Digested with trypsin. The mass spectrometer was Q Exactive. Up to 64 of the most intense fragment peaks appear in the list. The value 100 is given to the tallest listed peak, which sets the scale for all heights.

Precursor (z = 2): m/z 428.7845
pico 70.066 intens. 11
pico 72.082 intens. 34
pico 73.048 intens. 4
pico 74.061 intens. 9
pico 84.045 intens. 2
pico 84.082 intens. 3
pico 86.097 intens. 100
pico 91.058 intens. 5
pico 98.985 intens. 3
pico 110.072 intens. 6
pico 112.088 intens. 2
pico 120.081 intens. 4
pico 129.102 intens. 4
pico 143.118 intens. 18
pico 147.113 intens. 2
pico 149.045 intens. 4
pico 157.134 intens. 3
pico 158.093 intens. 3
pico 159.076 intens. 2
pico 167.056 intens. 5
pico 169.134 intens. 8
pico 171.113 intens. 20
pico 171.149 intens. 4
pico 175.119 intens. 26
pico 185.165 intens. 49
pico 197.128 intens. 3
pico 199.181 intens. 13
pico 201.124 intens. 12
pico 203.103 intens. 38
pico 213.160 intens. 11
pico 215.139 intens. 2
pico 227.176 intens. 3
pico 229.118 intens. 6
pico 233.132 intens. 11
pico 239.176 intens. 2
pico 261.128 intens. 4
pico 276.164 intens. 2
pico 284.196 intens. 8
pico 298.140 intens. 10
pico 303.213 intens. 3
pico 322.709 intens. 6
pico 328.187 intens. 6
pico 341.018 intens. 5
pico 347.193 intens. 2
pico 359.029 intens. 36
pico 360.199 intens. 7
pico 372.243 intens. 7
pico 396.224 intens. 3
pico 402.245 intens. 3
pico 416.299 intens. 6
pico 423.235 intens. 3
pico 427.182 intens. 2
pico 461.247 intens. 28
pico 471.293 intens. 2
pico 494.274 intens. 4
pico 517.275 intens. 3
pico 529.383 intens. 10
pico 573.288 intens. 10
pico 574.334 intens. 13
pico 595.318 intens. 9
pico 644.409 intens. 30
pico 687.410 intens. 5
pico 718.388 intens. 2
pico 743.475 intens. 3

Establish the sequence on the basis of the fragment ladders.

The precursor sits at m/z 428.7845 with charge 2+, so the neutral mass is 855.554 Da.

y series from the C-terminal end, starting value H2O + H+ (19.018):
y1 175.119: +156.101 = R
y2 303.213: +128.094 = K
y3 416.299: +113.086 = L/I
y4 529.383: +113.084 = L/I
y5 644.409: +115.026 = D
y6 743.475: +99.066 = V
End of the y ladder to MH+: 113.09 = L/I

Take a proton (1.007) as the start and read the b series from the N-terminus:
b2 213.160: +212.153 = perhaps L/I + V (order unknown)
b3 328.187: +115.027 = D

Spectrum assigned to LVDLIKR (calc. 855.554 Da). Note that the steps do not separate L from I.

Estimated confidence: confident
Peaks accounted for:
175.119 y1
303.213 y2
416.299 y3
529.383 y4
644.409 y5
322.709 y5^2
743.475 y6
372.243 y6^2
213.160 b2
328.187 b3
158.093 y1-NH3
185.165 a2
199.181 LI-CO internal
201.124 DL-CO internal
227.176 LI internal
229.118 DL internal
72.082 imm. V
84.082 imm. K-NH3
86.097 imm. L/I
112.088 imm. R-NH3